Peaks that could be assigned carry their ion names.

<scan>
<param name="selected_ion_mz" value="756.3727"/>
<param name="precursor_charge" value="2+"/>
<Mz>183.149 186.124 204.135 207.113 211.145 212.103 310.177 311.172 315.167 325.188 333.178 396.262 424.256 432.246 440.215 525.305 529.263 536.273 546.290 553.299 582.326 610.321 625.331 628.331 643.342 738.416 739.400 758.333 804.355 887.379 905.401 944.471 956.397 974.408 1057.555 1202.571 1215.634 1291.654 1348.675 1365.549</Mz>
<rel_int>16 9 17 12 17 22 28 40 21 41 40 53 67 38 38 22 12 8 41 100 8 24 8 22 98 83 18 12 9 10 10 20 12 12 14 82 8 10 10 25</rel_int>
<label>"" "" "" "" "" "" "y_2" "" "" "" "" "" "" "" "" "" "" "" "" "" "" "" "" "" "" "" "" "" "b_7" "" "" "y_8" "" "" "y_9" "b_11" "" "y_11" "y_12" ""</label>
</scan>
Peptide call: YGSFIVDALVDYK + a sodium ion in place of a proton (+21.982 Da) (site open) (prob. 0.90)
Observed mass: 1510.731 Da

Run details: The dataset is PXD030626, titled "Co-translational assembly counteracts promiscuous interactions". Organism of origin: Saccharomyces cerevisiae. Experimental condition: material: affinity pull-down eluate. The proteins underwent trypsin digestion. The mass spectrometer used for acquisition was Orbitrap Fusion Lumos. The peak lists were processed by MaxQuant, which moves fragments of known charge to their 1+ m/z.